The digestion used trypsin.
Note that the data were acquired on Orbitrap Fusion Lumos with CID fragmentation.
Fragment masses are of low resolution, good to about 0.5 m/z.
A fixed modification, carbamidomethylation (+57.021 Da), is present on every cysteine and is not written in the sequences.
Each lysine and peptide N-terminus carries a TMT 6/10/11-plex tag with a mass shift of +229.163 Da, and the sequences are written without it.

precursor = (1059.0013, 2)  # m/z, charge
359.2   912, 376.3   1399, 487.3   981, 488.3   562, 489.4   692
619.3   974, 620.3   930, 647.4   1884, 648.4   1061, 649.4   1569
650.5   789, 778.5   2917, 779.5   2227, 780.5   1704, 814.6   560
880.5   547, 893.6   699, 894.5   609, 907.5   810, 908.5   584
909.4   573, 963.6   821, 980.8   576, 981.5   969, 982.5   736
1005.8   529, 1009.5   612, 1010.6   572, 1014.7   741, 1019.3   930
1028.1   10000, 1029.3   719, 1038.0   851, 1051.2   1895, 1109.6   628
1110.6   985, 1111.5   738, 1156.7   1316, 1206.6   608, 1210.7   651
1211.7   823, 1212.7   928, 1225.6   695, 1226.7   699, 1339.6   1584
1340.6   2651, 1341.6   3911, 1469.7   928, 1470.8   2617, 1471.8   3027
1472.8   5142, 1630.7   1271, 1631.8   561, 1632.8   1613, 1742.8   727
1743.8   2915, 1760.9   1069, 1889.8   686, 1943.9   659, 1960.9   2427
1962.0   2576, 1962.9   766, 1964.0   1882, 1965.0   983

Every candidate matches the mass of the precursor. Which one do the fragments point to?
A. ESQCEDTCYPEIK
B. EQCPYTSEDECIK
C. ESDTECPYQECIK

The answer is B.

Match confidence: very high
Peak annotations: 778.5 y4, 1470.8 y10, 647.4 b3, 1339.6 b9, 649.4 y3, 376.3 y1, 1630.7 y11, 487.3 b2, 619.3 a3, 359.2 b1, 907.5 b5, 650.5 y3+i, 893.6 y5, 489.4 y2, 1210.7 y8, 1109.6 y7, 1206.6 b8-18, 908.5 b5+i, 1631.8 y11+i